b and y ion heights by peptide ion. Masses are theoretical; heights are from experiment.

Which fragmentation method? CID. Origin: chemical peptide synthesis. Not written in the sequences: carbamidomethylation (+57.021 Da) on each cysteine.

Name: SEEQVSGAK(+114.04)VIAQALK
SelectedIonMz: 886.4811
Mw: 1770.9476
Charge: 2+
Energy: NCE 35
mzs: [331.234,346.124,459.293,474.183,492.814,528.332,530.330,556.843,573.251,600.359,643.414,649.893,657.338,660.284,713.922,717.305,721.368,742.482,756.886,778.444,788.342,813.428,842.965,984.620,1030.480,1055.657,1112.679,1129.548,1199.711,1242.632,1298.779,1313.670,1441.728,1512.765,1625.849]
intensities: [8,6,10,11,2,6,30,8,15,4,31,4,2,8,5,3,3,26,6,10,10,5,2,23,8,11,47,8,100,14,18,8,6,4,3]
ann: ["y(3)","b(3)","y(4)","b(4)","y(8)++","y(9)++","y(5)","y(10)++","b(5)","y(11)++","y(6)","y(12)++","b(12)++","b(6)","y(13)++","b(7)","b(13)++","y(7)","b(14)++","y(14)++","b(8)","b(15)++","y(15)++","y(8)","b(9)","y(9)","y(10)","b(10)","y(11)","b(11)","y(12)","b(12)","b(13)","b(14)","b(15)"]

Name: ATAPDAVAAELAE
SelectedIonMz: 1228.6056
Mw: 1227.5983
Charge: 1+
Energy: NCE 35
mzs: [456.209,527.246,626.314,697.352,702.367,768.389,897.431,985.484,1010.515,1081.552,1157.568]
intensities: [5,2,7,24,2,15,34,15,100,90,5]
ann: ["b(5)","b(6)","b(7)","b(8)","y(7)","b(9)","b(10)","y(10)","b(11)","b(12)","y(12)"]

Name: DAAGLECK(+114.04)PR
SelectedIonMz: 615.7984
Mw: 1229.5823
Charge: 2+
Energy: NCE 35
mzs: [187.071,258.108,272.172,315.130,402.195,428.214,458.737,487.248,514.310,522.766,528.743,557.257,558.285,674.340,717.287,803.383,916.467,959.425,973.488,1044.526,1056.478]
intensities: [4,8,34,21,2,26,5,58,30,92,3,21,49,66,7,100,14,27,26,4,1]
ann: ["b(2)","b(3)","y(2)","b(4)","y(5)++","b(5)","y(6)++","y(7)++","y(3)","y(8)++","b(9)++","b(6)","y(9)++","y(4)","b(7)","y(5)","y(6)","b(8)","y(7)","y(8)","b(9)"]

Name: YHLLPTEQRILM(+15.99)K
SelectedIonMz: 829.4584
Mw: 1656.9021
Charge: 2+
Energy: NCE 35
mzs: [294.148,301.130,407.232,414.214,527.298,566.313,622.855,626.346,676.417,679.397,682.888,725.398,747.927,756.406,804.476,854.441,933.519,982.499,1034.566,1131.619,1138.600,1244.703,1251.684,1357.787,1364.769]
intensities: [1,28,1,56,26,4,2,1,2,13,4,2,11,15,9,5,2,2,3,100,2,21,4,16,5]
ann: ["y(2)","b(2)","y(3)","b(3)","b(4)","y(9)++","y(10)++","b(10)++","y(5)","y(11)++","b(11)++","b(6)","y(12)++","b(12)++","y(6)","b(7)","y(7)","b(8)","y(8)","y(9)","b(9)","y(10)","b(10)","y(11)","b(11)"]

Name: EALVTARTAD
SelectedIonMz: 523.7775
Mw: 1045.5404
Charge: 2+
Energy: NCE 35
mzs: [201.087,205.082,306.130,314.171,367.196,413.239,421.740,423.738,457.259,459.256,462.231,514.287,533.268,585.324,634.315,733.384,741.425,842.473,846.468,913.510]
intensities: [6,2,4,14,23,24,4,7,29,2,14,26,30,3,100,28,5,3,8,3]
ann: ["b(2)","y(2)","y(3)","b(3)","y(7)++","b(4)","b(8)++","y(8)++","b(9)++","y(9)++","y(4)","b(5)","y(5)","b(6)","y(6)","y(7)","b(7)","b(8)","y(8)","b(9)"]

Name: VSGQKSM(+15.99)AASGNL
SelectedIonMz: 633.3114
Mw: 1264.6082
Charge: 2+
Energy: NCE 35
mzs: [187.108,244.129,246.145,303.166,367.679,372.188,390.198,403.197,438.716,447.721,461.235,482.232,500.283,510.743,511.750,532.273,540.261,567.764,583.777,587.315,679.308,734.350,766.340,805.387,876.424,894.435,963.456,1020.478,1022.494,1079.515]
intensities: [3,3,7,9,1,24,29,4,3,7,21,12,31,10,7,28,66,100,59,16,9,22,25,32,99,24,32,19,3,7]
ann: ["b(2)","b(3)","y(2)","y(3)","b(7)++","b(4)","y(4)","b(8)++","b(9)++","y(9)++","y(5)","b(10)++","b(5)","b(11)++","y(10)++","y(6)","y(11)++","b(12)++","y(12)++","b(6)","y(7)","b(7)","y(8)","b(8)","b(9)","y(9)","b(10)","b(11)","y(10)","y(11)"]

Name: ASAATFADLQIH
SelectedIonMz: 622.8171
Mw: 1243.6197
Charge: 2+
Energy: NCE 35
mzs: [230.114,269.161,301.151,348.687,397.219,402.198,422.222,472.745,508.264,510.303,543.783,549.267,587.299,696.367,735.331,843.436,848.415,944.484,976.473,1015.521,1086.558,1089.557]
intensities: [4,12,14,4,27,16,4,14,16,25,20,27,24,94,14,100,25,63,10,12,4,12]
ann: ["b(3)","y(2)","b(4)","y(6)++","y(3)","b(5)","y(7)++","y(8)++","y(9)++","y(4)","y(10)++","b(6)","y(11)++","y(6)","b(8)","y(7)","b(9)","y(8)","b(10)","y(9)","y(10)","b(11)"]

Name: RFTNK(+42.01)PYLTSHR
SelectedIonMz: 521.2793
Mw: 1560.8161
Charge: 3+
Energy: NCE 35
mzs: [175.119,250.632,304.177,307.174,312.178,345.190,393.716,399.210,405.224,437.233,475.248,500.258,531.790,582.314,613.342,629.831,689.373,694.359,703.365,776.405,873.458,949.489,1062.573]
intensities: [4,4,2,5,4,65,20,30,3,58,28,100,12,11,56,4,82,5,4,19,48,20,2]
ann: ["y(1)","y(4)++","b(2)","y(5)++","y(2)","b(5)++","b(6)++","y(3)","b(3)","y(7)++","b(7)++","y(4)","b(8)++","b(9)++","y(5)","y(10)++","b(5)","b(11)++","y(11)++","y(6)","y(7)","b(7)","b(8)"]